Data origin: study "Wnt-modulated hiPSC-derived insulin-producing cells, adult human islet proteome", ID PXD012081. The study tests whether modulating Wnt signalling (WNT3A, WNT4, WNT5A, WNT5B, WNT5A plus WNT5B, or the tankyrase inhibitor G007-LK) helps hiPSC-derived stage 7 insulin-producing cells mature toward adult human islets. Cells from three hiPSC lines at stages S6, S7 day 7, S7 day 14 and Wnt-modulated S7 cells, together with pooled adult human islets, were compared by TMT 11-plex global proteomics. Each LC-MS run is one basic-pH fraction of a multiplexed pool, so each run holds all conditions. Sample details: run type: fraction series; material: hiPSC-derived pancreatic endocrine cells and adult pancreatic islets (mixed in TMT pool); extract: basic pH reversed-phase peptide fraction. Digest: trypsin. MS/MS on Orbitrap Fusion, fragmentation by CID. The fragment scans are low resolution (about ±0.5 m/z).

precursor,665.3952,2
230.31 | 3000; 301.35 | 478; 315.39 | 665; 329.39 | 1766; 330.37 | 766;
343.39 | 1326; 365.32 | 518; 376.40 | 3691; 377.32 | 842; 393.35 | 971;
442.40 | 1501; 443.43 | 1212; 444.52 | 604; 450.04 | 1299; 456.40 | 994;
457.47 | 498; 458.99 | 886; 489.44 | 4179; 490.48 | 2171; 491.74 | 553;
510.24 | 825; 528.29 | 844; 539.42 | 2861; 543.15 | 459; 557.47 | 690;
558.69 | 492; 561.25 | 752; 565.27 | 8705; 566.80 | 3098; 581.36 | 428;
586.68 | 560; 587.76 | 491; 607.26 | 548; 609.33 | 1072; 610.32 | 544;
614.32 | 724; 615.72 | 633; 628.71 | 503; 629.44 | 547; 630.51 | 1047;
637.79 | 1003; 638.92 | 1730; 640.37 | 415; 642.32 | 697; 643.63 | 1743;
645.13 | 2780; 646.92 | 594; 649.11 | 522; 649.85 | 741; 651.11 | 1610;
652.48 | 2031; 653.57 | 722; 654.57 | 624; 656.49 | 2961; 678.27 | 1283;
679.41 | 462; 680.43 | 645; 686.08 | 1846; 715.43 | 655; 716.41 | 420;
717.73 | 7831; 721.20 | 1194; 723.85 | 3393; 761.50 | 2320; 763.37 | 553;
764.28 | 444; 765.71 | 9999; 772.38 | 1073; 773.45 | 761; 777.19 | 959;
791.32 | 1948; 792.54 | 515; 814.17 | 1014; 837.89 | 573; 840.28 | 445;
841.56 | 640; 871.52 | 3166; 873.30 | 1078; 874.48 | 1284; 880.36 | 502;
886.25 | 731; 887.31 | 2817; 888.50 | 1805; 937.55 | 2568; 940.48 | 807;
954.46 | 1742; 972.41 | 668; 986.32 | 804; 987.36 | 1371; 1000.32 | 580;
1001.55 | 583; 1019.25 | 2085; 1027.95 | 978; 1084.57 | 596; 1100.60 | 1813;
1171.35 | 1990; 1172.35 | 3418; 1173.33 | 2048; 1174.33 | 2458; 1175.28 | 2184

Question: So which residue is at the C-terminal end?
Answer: The residue is lysine (K).

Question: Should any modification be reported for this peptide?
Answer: Yes: a TMT 6/10/11-plex tag on the N-terminus and a TMT 6/10/11-plex tag on K7.

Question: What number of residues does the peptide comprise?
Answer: Length: 7 residues.

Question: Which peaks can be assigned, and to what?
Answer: 765.71: y4; 565.27: b3; 376.40: y1; 656.49: p-H2O^2; 539.42: y2; 937.55: y6; 652.48: y3; 791.32: b5; 954.46: b6; 678.27: b4; 393.35: b1; 377.32: y1 isotope; 653.57: y3 isotope; 365.32: a1; 679.41: b4 isotope

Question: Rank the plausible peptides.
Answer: (+229.16)-YGDLLYK(+229.16) - very high

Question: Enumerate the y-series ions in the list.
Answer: y1, y2, y3, y4 and y6.

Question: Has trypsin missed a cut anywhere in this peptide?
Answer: None.

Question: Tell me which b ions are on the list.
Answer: b1, b3, b4, b5 and b6.